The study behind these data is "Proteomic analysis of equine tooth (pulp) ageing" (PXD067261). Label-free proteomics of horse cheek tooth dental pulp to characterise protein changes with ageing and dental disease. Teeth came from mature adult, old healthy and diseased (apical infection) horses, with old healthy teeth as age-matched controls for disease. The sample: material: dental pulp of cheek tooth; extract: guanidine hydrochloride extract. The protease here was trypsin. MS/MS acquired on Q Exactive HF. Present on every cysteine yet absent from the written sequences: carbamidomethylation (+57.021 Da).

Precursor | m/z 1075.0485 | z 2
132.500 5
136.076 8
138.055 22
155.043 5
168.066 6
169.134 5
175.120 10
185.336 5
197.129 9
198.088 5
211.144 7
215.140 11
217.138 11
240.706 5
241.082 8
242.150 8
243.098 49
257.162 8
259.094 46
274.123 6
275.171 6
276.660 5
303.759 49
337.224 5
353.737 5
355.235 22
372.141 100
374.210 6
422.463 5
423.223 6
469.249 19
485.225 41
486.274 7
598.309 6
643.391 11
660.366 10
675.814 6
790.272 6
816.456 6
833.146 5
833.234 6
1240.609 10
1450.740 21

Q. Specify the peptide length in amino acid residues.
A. The peptide is 19 residues long.

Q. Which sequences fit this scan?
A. [Acetyl]-AEEIITPIYCTGVSAQVQK (confident)

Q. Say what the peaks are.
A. 275.171 = y2, 660.366 = y6, 816.456 = y8, 1240.609 = y11, 1450.740 = y13, 243.098 = b2, 372.141 = b3, 485.225 = b4, 598.309 = b5, 257.162 = y2-H2O, 197.129 = int IT-H2O, 211.144 = int PI, 215.140 = int IT, 241.082 = int EE-H2O, 259.094 = int EE, 374.210 = int PIY, 136.076 = immonium Y

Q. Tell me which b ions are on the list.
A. b2, b3, b4 and b5.

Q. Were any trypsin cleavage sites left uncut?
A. None were missed.

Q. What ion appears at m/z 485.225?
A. The peak at m/z 485.225 belongs to b4, i.e. the first 4 residues (AEEI), charge 1+.

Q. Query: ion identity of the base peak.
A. m/z 372.141 = b3; the first 3 residues (AEE), charge 1+.